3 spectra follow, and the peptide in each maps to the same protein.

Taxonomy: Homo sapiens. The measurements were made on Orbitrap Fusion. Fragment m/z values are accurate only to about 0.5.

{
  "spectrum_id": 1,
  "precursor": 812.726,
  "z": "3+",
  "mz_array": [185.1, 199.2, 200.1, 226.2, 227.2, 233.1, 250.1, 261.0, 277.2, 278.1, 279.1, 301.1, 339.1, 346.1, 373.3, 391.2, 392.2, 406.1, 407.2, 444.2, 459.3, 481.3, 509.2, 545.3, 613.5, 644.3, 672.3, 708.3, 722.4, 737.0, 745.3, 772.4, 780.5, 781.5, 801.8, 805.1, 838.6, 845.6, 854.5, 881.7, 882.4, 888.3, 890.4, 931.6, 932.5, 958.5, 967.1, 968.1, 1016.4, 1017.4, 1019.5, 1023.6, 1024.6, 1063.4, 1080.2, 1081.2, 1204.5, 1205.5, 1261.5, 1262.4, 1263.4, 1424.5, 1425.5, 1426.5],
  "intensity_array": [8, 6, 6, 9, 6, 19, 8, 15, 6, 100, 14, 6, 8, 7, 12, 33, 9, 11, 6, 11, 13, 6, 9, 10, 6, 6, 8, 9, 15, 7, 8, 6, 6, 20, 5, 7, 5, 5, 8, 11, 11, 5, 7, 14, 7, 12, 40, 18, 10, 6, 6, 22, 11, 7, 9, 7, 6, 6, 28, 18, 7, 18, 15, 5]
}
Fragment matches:
226.2 → y2
250.1 → a2
261.0 → b2-NH3
278.1 → b2
373.3 → y3
391.2 → b3
392.2 → b3+i
444.2 → y4
509.2 → y10²⁺
545.3 → y5
708.3 → y6
772.4 → y15-H2O²⁺
781.5 → y15²⁺
838.6 → y16²⁺
881.7 → y17²⁺
931.6 → y18²⁺
967.1 → y19²⁺
1016.4 → y10
1017.4 → y10+i
1023.6 → y20²⁺ or b20-H2O²⁺
1080.2 → y21²⁺
1204.5 → y12
1205.5 → y12+i
1261.5 → y13
1262.4 → y13+i
1424.5 → y14
1425.5 → y14+i
Plausible peptides:
#1 YNLIAVSNHYGGMGGGHYTAFAK(+8) 0.99

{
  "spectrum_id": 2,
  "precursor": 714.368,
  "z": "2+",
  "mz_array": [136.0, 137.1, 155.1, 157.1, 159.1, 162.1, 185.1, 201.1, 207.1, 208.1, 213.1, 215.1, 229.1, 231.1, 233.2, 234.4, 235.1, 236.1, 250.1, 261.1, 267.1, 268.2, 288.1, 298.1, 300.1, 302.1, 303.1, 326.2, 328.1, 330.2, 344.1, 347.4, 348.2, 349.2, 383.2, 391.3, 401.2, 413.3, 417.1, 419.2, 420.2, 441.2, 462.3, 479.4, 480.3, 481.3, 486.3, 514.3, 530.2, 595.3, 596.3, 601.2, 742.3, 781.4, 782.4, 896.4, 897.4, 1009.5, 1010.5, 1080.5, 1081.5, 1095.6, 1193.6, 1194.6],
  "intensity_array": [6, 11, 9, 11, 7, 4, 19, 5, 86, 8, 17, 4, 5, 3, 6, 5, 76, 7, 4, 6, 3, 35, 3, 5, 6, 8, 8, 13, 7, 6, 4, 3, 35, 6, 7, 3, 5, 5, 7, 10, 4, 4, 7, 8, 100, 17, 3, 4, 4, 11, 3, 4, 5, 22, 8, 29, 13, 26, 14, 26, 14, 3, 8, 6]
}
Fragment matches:
137.1 → y1-H2O
155.1 → y1
159.1 → Imm-W
207.1 → a2
235.1 → b2
250.1 → y2-H2O
268.2 → y2
330.2 → b3-H2O
348.2 → b3
383.2 → y3
401.2 → b4-H2O
419.2 → b4
420.2 → b4+i
462.3 → y4-H2O
480.3 → y4
481.3 → y4+i
514.3 → b5-H2O
595.3 → y5
596.3 → y5+i
781.4 → y6
782.4 → y6+i
896.4 → y7
897.4 → y7+i
1009.5 → y8
1010.5 → y8+i
1080.5 → y9
1081.5 → y9+i
1193.6 → y10
1194.6 → y10+i
Plausible peptides:
#1 SFLALDWDPDLK(+8) 0.99

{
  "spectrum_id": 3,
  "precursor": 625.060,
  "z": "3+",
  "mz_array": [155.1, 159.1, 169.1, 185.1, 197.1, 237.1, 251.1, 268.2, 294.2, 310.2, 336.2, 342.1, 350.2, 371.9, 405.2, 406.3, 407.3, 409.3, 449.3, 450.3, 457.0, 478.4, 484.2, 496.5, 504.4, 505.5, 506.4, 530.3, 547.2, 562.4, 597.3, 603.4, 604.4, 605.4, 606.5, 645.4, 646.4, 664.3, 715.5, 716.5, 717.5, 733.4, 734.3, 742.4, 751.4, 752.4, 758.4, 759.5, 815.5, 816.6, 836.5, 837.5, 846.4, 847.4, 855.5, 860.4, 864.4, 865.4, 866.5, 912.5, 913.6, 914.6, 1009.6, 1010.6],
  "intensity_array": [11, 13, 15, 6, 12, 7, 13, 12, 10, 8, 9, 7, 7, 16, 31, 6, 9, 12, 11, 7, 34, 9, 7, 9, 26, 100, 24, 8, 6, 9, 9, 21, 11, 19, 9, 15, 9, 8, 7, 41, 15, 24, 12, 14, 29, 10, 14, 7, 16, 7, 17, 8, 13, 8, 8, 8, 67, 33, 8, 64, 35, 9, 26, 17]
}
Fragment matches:
155.1 → y1
159.1 → Imm-W
251.1 → y2-NH3
268.2 → y2
405.2 → y3
406.3 → y3+i
457.0 → y8²⁺
478.4 → b4
504.4 → y4
505.5 → y9²⁺
603.4 → y5
605.4 → y11²⁺
664.3 → b5
716.5 → y6
717.5 → y6+i
733.4 → b6-H2O
751.4 → b6
752.4 → b6+i
815.5 → y7
816.6 → y7+i
836.5 → a7
846.4 → b7-H2O
864.4 → b7
865.4 → b7+i
912.5 → y8
913.6 → y8+i
1009.6 → y9
1010.6 → y9+i
Plausible peptides:
#1 K(+8)LDLWSLPPVLVVHLK(+8) 0.99

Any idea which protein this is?
Ubiquitin carboxyl-terminal hydrolase 15 (USP15, Q9Y4E8).

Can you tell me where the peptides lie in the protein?
SFLALDWDPDLK (747-758), KLDLWSLPPVLVVHLK (821-836), YNLIAVSNHYGGMGGGHYTAFAK (875-897).

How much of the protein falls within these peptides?
Residue count: 51 covered of 981 total (5%).